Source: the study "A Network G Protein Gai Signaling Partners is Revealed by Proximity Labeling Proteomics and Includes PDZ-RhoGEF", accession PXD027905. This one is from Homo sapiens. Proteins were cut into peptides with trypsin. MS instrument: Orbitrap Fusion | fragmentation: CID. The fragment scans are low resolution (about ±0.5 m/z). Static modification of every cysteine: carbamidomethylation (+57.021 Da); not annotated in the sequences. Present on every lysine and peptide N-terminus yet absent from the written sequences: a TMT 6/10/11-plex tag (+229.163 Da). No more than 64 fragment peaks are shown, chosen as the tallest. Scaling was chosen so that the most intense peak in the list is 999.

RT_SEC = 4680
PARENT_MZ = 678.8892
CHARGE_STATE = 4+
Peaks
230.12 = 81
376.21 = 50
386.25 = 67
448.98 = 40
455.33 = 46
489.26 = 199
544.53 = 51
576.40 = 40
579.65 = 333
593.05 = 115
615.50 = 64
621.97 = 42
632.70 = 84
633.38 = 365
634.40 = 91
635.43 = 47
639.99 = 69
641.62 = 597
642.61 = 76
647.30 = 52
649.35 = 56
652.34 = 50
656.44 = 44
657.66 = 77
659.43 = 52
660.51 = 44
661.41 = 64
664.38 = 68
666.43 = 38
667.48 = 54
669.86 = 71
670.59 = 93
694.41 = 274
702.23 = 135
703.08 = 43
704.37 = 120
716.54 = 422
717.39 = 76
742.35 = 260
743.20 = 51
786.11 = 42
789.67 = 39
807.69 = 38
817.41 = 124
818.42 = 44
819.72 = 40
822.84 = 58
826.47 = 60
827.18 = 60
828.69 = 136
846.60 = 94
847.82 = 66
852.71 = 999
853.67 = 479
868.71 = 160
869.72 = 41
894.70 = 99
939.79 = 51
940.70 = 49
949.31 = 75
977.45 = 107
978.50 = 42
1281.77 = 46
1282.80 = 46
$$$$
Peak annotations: {"376.21": "y1", "633.38": "y3", "544.53": "y5++", "593.05": "y6++", "1281.77": "y7", "641.62": "y7++", "868.71": "y9++", "579.65": "y9+++", "632.70": "y10+++", "670.59": "y11+++", "742.35": "y13+++", "489.26": "b3", "576.40": "b4", "704.37": "b5", "817.41": "b6", "977.45": "b7", "716.54": "b9++", "694.41": "b13+++", "634.40": "y3 isotope", "818.42": "b6 isotope", "978.50": "b7 isotope", "1282.80": "y7 isotope"}
Rank 1: GSDSQLCPKPPPKPCK [0.99]
Modifications: only the fixed ones
Formula: C108[13C]16H206N26[15N]4O32S2
Explained intensity: 48%
Backbone bonds with an ion: 10 of 15
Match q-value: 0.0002
Protein's organism: Homo sapiens
Measured neutral mass: 2711.528 Da